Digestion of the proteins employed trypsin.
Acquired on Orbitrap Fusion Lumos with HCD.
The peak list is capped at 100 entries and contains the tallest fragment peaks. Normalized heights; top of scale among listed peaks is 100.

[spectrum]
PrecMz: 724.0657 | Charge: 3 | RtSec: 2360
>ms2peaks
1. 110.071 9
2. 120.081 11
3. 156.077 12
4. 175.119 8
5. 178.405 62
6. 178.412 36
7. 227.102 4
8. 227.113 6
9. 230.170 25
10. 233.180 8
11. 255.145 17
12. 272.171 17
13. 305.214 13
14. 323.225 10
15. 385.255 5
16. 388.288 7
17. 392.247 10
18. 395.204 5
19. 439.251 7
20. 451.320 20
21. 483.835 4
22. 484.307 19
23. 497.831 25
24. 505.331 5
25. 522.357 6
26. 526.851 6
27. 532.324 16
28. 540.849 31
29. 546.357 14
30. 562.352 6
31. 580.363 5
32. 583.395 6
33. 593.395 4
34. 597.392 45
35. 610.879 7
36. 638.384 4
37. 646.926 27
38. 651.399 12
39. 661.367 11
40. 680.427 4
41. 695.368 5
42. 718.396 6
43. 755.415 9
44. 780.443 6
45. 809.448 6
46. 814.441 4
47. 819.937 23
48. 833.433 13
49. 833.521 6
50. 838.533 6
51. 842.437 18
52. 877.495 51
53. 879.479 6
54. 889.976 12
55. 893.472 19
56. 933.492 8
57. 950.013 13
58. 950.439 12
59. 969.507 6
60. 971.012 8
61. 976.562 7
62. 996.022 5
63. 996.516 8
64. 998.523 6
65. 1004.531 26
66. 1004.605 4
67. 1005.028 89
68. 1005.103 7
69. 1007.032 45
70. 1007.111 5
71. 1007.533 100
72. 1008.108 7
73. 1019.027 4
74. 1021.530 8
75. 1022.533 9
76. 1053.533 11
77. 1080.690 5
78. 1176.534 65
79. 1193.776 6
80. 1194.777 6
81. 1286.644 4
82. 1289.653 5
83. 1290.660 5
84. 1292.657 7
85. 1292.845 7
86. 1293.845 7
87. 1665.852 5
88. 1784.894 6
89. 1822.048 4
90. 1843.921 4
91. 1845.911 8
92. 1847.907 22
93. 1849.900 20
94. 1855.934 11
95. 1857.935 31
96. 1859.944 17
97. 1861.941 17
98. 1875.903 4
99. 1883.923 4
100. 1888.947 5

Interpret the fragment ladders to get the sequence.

The precursor ion at m/z 724.0657 carries charge 3+, so its neutral mass is 2169.175 Da.

The y ions, taken from the C-terminus, build up from water plus a proton (19.018):
y1 175.119: +156.101 = R
y2 272.171: +97.052 = P
y3 385.255: +113.084 = L/I
y4 532.324: +147.069 = F
y5 661.367: +129.043 = E
y7 950.439: +289.072 = a gap, perhaps C(+57.02) + E
y9 1176.534: +226.095 = a gap, perhaps E + P
y11 1665.852: +489.318 = a gap, perhaps G + K(+304.21)
Final y -> MH+: 504.33 = a gap, perhaps L/I + S, or T + V, after taking off the terminal +304.21

We read the b series from the N-terminus, starting from a proton (1.007):
b1 392.247: +391.240 = S with the terminal +304.21
b2 505.331: +113.084 = L/I
b3 562.352: +57.021 = G

Joining the ladders at b 562.352 and y 1176.534: 432.30 = K(+304.21)

These steps get as far as [+304.2071]-SLGK[+304.2071][226.095 Da][289.072 Da]EFLPR, leaving the gaps open. Read L as L or I.

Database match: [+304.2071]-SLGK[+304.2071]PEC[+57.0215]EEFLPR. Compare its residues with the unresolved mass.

PE weighs 226.095, for the gap of 226.095.
C[+57.0215]E weighs 289.073, for the gap of 289.072.
The whole peptide comes to 2169.175 Da, against 2169.175 measured.

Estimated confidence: 99%
Identified fragments: 120.081 (immonium F), 175.119 (y1), 255.145 (y2-NH3), 272.171 (y2), 305.214 (cleaved tag), 385.255 (y3), 392.247 (b1), 497.831 (b4^2+), 505.331 (b2), 532.324 (y4), 546.357 (b5^2+), 562.352 (b3), 610.879 (b6^2+), 661.367 (y5), 718.396 (precursor-NH3^3+), 755.415 (b8^2+), 819.937 (b9^2+), 833.433 (y11^2+), 889.976 (y12^2+), 893.472 (b10^2+), 950.013 (b11^2+), 950.439 (y7), 1176.534 (y9), 1665.852 (y11)